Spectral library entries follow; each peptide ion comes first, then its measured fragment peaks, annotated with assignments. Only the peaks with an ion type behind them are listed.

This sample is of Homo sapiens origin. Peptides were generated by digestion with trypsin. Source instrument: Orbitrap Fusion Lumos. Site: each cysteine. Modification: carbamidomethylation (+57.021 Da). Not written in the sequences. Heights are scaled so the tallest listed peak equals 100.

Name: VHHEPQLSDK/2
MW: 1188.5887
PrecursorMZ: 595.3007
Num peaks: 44
110.071 22 immonium H
129.102 8 y(1)-H2O
130.086 5 y(1)-NH3
147.113 11 y(1)
209.139 22 a(2)
226.119 7 internal PQ
237.134 91 b(2)
239.114 4 internal HE-CO
244.129 2 y(2)-H2O
249.098 4 internal HE-H2O
262.140 11 y(2)
267.109 19 internal HE
275.125 7 internal HH
339.203 4 internal PQL
349.172 17 y(3)
356.183 8 b(3)-H2O
364.678 4 b(6)(2+)
374.194 20 b(3)
386.158 4 internal HHE-H2O
404.168 4 internal HHE
426.234 3 internal PQLS
462.257 11 y(4)
468.237 2 y(8)-H2O(2+)
475.241 2 a(4)
477.238 31 y(8)(2+)
492.221 4 internal HEPQ
503.237 17 b(4)
536.763 2 y(9)-H2O(2+)
537.262 3 y(9)-H2O(2+)+i
541.262 8 internal PQLSD
545.768 41 y(9)(2+)
573.288 2 y(5)-NH3
586.297 4 prec-H2O(2+)
590.315 2 y(5)
669.356 6 y(6)-H2O
670.344 2 y(6)-NH3
687.367 89 y(6)
728.347 5 b(6)
798.398 16 y(7)-H2O
816.408 29 y(7)
841.430 4 b(7)
935.456 7 y(8)-H2O
953.466 100 y(8)
1043.486 4 b(9)
Confidence in the match: 0.99

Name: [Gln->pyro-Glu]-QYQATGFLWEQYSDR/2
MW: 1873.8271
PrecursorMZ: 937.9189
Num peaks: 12
175.119 42 y(1)
377.177 32 y(3)
403.160 100 b(3)
557.233 42 b(5)-H2O
575.237 24 b(5)
614.256 50 b(6)-H2O
632.266 23 b(6)
797.343 41 y(6)
983.421 92 y(7)
1096.493 58 y(8)
1243.587 28 y(9)
1300.586 74 y(10)
Confidence in the match: 0.99

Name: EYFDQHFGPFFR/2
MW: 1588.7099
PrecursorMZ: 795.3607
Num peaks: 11
136.075 17 immonium Y
175.119 31 y(1)
265.118 72 a(2)
566.306 26 y(4)
623.329 100 y(5)
770.397 93 y(6)
786.355 22 prec-H2O(2+)
907.458 83 y(7)
1035.518 30 y(8)
1150.531 32 y(9)
1297.619 25 y(10)
Confidence in the match: 0.99

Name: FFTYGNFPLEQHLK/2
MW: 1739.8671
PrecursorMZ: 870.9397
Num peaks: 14
147.113 13 y(1)
237.124 13 internal TY-CO
265.117 12 internal TY
267.148 42 a(2)
295.144 36 b(2)
378.182 16 b(3)-H2O
396.190 23 b(3)
525.316 16 y(4)
654.359 14 y(5)
718.390 19 internal PLEQHL
864.493 100 y(7)
1011.567 18 y(8)
1182.623 34 y(10)
1345.664 27 y(11)
Confidence in the match: 0.99